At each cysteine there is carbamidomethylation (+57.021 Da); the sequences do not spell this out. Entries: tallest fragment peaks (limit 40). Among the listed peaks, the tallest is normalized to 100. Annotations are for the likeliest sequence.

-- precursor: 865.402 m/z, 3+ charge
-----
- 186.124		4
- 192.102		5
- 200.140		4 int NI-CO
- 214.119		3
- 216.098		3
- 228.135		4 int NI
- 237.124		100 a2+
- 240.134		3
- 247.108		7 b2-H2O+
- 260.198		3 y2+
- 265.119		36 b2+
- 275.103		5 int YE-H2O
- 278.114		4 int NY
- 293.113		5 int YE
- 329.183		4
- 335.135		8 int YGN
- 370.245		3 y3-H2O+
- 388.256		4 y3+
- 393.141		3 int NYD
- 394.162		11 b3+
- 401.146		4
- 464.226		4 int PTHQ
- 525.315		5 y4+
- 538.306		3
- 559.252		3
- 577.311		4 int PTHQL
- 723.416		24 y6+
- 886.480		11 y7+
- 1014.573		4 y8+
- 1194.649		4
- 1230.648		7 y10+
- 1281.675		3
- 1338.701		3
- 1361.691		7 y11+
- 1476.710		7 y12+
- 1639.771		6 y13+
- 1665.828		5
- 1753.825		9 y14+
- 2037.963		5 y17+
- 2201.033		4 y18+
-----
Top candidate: TYEYGNINYDMSEKYPTHQLK
Certainty: very high, 99%
PTMs: none | Monoisotopic mass: 2593.1795 Da | Share of listed intensity explained: 86% | Cleavages seen: 14 of 20 | Organism: Plasmodium falciparum | Neutral mass: 2593.184 Da

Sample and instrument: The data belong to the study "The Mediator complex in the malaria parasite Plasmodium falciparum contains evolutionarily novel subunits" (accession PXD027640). The sample was sourced from Plasmodium falciparum 3D7. The study asks whether Plasmodium falciparum has a Mediator complex. It identifies interaction partners of the conserved Mediator subunit PfMed31 by co-immunoprecipitation of HA-tagged PfMed31 from parasites, followed by mass spectrometry. Only one pull-down run is deposited. Conditions of this sample: strain: 3D7; genotype: PfMed31 HA-tagged; treatment: bait: PfMed31-HA. The digestion used trypsin. The measurements were made on Q Exactive.